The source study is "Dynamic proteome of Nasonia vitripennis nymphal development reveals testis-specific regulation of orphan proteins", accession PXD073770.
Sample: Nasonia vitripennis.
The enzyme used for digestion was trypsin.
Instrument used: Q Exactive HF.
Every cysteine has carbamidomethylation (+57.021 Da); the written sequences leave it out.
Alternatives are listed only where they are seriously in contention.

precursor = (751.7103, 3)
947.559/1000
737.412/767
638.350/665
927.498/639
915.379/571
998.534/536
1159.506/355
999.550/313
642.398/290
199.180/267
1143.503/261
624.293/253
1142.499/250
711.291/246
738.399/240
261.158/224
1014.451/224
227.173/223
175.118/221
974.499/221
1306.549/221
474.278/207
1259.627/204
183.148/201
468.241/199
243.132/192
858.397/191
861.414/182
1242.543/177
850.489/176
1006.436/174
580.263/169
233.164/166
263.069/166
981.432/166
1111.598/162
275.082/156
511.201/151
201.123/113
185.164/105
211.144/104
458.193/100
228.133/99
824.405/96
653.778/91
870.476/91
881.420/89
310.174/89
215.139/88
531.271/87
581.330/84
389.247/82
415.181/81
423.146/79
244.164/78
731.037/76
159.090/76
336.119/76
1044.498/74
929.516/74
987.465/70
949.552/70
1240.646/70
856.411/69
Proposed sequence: NCVHLLSGYDM(ox)PLVGIGTYK (confidence 90%)
PTMs: oxidation on M11
Elemental formula: C100H157N25O30S2
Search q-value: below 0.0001
From protein: NADP-dependent oxidoreductase domain-containing protein (100121124, A0A7M7H2X1)
Precursor neutral mass: 2252.109 Da
Order taken from the database: N1-C2, V3-H4, L6-S7, G17-T18, Y19-K20
Peak assignments: 310.174 [y2 +YK] | 468.241 [y4 +GT] | 581.330 [y5 +I] | 638.350 [y6 +G] | 737.412 [y7 +V] | 850.489 [y8 +L] | 947.559 [y9 +P] | 474.278 [y9²⁺] | 275.082 [b2 +NC] | 511.201 [b4 +VH] | 624.293 [b5 +L] | 824.405 [b7 +LS] | 881.420 [b8 +G] | 1044.498 [b9 +Y] | 1159.506 [b10 +D] | 580.263 [b10²⁺] | 1306.549 [b11 +M(ox)] | 653.778 [b11²⁺] | 1142.499 [b10-NH3] | 1242.543 [b11-CH4SO] | 228.133 [GIG internal] | 336.119 [GYD internal] | 423.146 [SGYD internal] | 1143.503 [b10-NH3 isotope]